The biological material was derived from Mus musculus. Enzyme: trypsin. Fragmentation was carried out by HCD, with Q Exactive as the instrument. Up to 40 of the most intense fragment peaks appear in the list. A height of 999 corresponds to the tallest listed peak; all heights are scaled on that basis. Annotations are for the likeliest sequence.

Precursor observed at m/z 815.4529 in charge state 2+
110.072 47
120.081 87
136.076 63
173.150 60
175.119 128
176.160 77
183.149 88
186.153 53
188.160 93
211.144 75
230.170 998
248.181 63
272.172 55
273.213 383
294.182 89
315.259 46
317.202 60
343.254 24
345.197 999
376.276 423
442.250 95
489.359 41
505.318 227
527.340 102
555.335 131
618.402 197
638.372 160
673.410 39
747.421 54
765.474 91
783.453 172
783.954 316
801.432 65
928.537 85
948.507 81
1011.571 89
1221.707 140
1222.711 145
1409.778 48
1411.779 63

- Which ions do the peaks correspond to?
  y1 at 376.276, y2 at 505.318, y3 at 618.402, y4 at 765.474, y5 at 928.537, b1 at 345.197, b2 at 442.250, b3 at 555.335, y6-CH4SO at 1011.571, y8-CH4SO at 1221.707, b4-CH4SO at 638.372, b5-CH4SO at 801.432, b6-CH4SO at 948.507, a1 at 317.202, a3 at 527.340, precursor-CH4SO^2 at 783.453, int(PL-CO) at 183.149, int(PL) at 211.144, imm(F) at 120.081, imm(Y) at 136.076, cleaved tag at 230.170, precursor-CH4SO^2 M+1 at 783.954, y8-CH4SO M+1 at 1222.711

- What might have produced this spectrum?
  (tmt)-DPLM(ox)YFIEK(tmt) (confidence 0.99)

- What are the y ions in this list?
  y1, y2, y3, y4 and y5.